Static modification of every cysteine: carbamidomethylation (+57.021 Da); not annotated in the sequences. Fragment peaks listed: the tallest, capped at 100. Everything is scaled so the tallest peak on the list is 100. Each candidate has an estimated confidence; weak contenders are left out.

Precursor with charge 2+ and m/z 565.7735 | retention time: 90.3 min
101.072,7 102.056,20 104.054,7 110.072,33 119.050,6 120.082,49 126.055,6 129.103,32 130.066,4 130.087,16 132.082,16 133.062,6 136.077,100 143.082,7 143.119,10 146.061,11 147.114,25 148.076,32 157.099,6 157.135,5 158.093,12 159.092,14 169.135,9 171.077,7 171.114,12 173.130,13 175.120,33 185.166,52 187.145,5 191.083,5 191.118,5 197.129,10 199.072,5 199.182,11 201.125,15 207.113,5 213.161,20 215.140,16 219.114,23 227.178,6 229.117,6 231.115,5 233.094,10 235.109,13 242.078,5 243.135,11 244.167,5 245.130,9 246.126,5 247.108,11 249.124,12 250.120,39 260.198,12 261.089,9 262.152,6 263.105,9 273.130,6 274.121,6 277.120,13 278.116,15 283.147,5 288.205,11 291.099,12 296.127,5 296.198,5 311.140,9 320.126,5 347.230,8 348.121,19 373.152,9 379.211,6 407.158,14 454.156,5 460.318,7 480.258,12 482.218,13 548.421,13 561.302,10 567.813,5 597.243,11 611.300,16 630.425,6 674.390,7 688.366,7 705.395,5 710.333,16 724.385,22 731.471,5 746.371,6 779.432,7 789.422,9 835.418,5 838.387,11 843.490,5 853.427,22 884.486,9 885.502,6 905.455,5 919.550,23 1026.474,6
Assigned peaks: imm(Y) (136.077), imm(F) (120.082), a2 (250.120), y1 (175.120), y6 (724.385), y7 (853.427), imm(E) (102.056), y5 (611.300), b2 (278.116), b3 (407.158), y4 (480.258), y1-NH3 (158.093), b2-NH3 (261.089), imm(M) (104.054), y3 (379.211), y7-H2O (835.418)
Matches:
1. NYELMTFGR [secure]
Modified residues: none | Error: +8.7 ppm | Intensity explained: 30% | Bonds covered: 6 of 8 | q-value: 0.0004 | Species: Candida albicans | Order taken from the database: N1-Y2, F7-G8
Probably co-isolated: IVTSTGILSLK (2+, m/z 566.36): y1 (147.114), b2 (213.161), y2 (260.198), y3 (347.230), y4 (460.318), y6 (630.425), y7 (731.471), y9 (919.550)

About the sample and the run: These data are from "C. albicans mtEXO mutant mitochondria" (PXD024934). This sample is of Candida albicans origin. Recorded for this sample: material: isolated mitochondria; extract: FASP trypsin digest. Proteins were subjected to digestion with trypsin. The instrument was LTQ Orbitrap Elite, and the fragmentation method was HCD.